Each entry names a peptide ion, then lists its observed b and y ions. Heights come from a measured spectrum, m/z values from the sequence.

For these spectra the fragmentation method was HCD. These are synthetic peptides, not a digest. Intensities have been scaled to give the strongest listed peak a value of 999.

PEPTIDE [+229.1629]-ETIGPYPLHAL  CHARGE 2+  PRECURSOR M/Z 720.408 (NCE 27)
* 340.198 / 430 <y3>
* 359.213 / 30 <b1>
* 453.282 / 20 <y4>
* 460.260 / 30 <b2>
* 550.335 / 270 <y5>
* 573.345 / 100 <b3>
* 619.343 / 999 <b9++>
* 630.366 / 80 <b4>
* 654.861 / 869 <b10++>
* 713.398 / 10 <y6>
* 727.419 / 10 <b5>
* 810.451 / 10 <y7>
* 867.472 / 30 <y8>
* 890.482 / 380 <b6>
* 1100.619 / 340 <b8>

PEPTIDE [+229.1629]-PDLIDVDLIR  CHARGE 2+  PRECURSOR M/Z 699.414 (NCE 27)
* 175.119 / 380 <y1>
* 288.203 / 30 <y2>
* 401.287 / 999 <y3>
* 442.250 / 669 <b2>
* 516.314 / 20 <y4>
* 555.334 / 70 <b3>
* 615.382 / 739 <y5>
* 668.418 / 80 <b4>
* 730.409 / 40 <y6>
* 783.445 / 549 <b5>
* 843.493 / 40 <y7>
* 882.513 / 20 <b6>
* 956.578 / 230 <y8>
* 997.540 / 340 <b7>
* 1071.604 / 20 <y9>
* 1110.624 / 80 <b8>
* 1223.708 / 70 <b9>

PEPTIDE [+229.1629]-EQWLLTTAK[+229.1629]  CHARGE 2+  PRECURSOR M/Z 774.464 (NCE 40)
* 359.213 / 879 <b1>
* 376.276 / 819 <y1>
* 447.313 / 340 <y2>
* 487.271 / 999 <b2>
* 548.361 / 210 <y3>
* 649.408 / 330 <y4>
* 673.351 / 529 <b3>
* 762.492 / 220 <y5>
* 786.435 / 350 <b4>
* 875.576 / 100 <y6>
* 899.519 / 140 <b5>
* 1000.567 / 30 <b6>

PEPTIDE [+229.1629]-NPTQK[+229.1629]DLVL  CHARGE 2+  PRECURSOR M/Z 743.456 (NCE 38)
* 231.170 / 30 <y2>
* 344.213 / 609 <b1>
* 441.266 / 20 <b2>
* 514.319 / 80 <b5++>
* 523.326 / 30 <y7++>
* 542.314 / 40 <b3>
* 571.832 / 999 <b6++>
* 628.374 / 350 <b7++>
* 670.372 / 50 <b4>
* 677.908 / 250 <b8++>
* 816.539 / 40 <y5>
* 944.598 / 30 <y6>
* 1045.646 / 20 <y7>
* 1142.698 / 180 <y8>

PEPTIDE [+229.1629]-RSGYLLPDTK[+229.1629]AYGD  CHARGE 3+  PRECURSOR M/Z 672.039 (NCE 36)
* 134.045 / 50 <y1>
* 191.066 / 90 <y2>
* 193.639 / 30 <b1++>
* 265.666 / 70 <b3++>
* 347.198 / 360 <b4++>
* 354.130 / 90 <y3>
* 386.271 / 80 <b1>
* 403.740 / 999 <b5++>
* 460.282 / 969 <b6++>
* 508.808 / 100 <b7++>
* 548.280 / 200 <y8++>
* 566.322 / 509 <b8++>
* 616.845 / 40 <b9++>
* 693.388 / 380 <b4>
* 782.425 / 140 <y5>
* 795.474 / 120 <b10++>
* 806.472 / 699 <b5>
* 830.993 / 130 <b11++>
* 883.472 / 410 <y6>
* 919.556 / 350 <b6>
* 998.499 / 160 <y7>
* 1095.552 / 579 <y8>
* 1131.636 / 60 <b8>

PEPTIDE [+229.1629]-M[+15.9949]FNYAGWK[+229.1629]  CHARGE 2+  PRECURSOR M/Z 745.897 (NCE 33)
* 376.276 / 999 <y1>
* 377.206 / 410 <b1>
* 524.274 / 100 <b2>
* 562.355 / 300 <y2>
* 619.377 / 839 <y3>
* 638.317 / 140 <b3>
* 690.414 / 829 <y4>
* 801.380 / 170 <b4>
* 853.477 / 330 <y5>
* 872.417 / 160 <b5>
* 929.439 / 70 <b6>
* 967.520 / 320 <y6>
* 1114.588 / 589 <y7>

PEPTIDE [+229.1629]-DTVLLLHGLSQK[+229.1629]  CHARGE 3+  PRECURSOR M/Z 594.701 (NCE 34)
* 296.187 / 20 <y3++>
* 345.197 / 40 <b1>
* 376.276 / 260 <y1>
* 446.245 / 40 <b2>
* 449.769 / 729 <y6++>
* 504.334 / 210 <y2>
* 506.311 / 90 <y7++>
* 511.316 / 380 <b7++>
* 539.827 / 699 <b8++>
* 545.313 / 160 <b3>
* 591.366 / 639 <y3>
* 596.369 / 160 <b9++>
* 639.885 / 70 <b10++>
* 658.397 / 519 <b4>
* 704.450 / 280 <y4>
* 719.453 / 20 <y11++>
* 761.472 / 999 <y5>
* 771.481 / 849 <b5>
* 884.565 / 789 <b6>
* 898.531 / 190 <y6>
* 1011.615 / 30 <y7>

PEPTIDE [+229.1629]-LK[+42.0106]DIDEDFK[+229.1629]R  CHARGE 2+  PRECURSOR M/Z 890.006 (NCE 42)
* 175.119 / 829 <y1>
* 343.254 / 799 <b1>
* 462.261 / 80 <y5++>
* 513.360 / 320 <b2>
* 532.377 / 100 <y2>
* 628.387 / 999 <b3>
* 679.445 / 799 <y3>
* 741.471 / 80 <b4>
* 794.472 / 130 <y4>
* 856.498 / 260 <b5>
* 923.515 / 280 <y5>
* 985.540 / 70 <b6>
* 1038.542 / 70 <y6>
* 1100.567 / 180 <b7>
* 1151.626 / 220 <y7>
* 1266.653 / 50 <y8>